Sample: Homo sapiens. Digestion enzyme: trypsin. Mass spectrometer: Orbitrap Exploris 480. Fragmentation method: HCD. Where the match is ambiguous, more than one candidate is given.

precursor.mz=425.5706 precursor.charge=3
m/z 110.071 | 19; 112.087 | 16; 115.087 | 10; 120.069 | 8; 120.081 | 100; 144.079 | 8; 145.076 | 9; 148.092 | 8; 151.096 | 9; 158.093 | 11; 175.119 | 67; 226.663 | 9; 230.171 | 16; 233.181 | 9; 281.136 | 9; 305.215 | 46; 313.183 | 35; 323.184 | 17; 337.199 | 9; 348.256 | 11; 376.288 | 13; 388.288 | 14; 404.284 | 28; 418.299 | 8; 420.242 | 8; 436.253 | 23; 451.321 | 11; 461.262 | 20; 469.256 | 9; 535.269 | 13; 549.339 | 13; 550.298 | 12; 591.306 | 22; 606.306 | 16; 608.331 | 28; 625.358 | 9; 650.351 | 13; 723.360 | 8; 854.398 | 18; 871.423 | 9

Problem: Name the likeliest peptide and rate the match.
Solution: [TMTpro]-VMDFFRR (confidence 95%)

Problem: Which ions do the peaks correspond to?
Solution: 120.08: immonium F; 175.12: y1; 305.22: whole tag; 313.18: y4^2; 608.33: y4-NH3; 404.28: b1; 461.26: y3-NH3; 854.40: y6-NH3; 112.09: immonium R-NH3; 650.35: b3; 376.29: a1; 158.09: y1-NH3; 871.42: y6; 625.36: y4; 723.36: y5-NH3

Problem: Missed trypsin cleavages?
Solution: The enzyme failed to cut after R6, giving a count of 1.

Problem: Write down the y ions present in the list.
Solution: y1, y4 and y6.

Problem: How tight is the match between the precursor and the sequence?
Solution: Since the calculated m/z is 425.5715, the error works out to -2.1 ppm.

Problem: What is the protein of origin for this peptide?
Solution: Microtubule-actin cross-linking factor 1, isoforms 6/7 (MACF1, O94854), residues 3173 to 3179 (shared; other genes: 1).